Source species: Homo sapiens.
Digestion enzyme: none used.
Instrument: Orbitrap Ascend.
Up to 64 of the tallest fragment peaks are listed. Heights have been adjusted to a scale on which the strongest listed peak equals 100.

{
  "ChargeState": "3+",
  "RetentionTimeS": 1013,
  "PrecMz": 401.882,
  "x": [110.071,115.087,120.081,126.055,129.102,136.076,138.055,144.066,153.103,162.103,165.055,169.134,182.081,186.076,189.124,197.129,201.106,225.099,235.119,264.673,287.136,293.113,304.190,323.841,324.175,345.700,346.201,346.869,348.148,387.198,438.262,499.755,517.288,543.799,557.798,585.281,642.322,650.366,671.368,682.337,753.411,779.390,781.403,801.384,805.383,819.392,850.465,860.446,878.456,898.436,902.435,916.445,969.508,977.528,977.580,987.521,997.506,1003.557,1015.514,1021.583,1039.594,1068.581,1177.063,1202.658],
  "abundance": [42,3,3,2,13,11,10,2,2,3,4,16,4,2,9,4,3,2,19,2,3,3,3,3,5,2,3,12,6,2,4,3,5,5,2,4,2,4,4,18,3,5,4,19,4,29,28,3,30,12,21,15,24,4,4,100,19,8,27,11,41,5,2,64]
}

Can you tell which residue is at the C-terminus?
Alanine, symbol A.

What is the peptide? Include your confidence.
HPMKTSHPVVA [99%]

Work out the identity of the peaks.
110.071 is imm. H, 189.124 is y2, 235.119 is b2, 348.148 is b3-H2O, 557.798 is b10²⁺, 682.337 is b6, 801.384 is b7-H2O, 819.392 is b7, 898.436 is b8-H2O, 916.445 is b8, 987.521 is a9, 997.506 is b9-H2O, 1015.514 is b9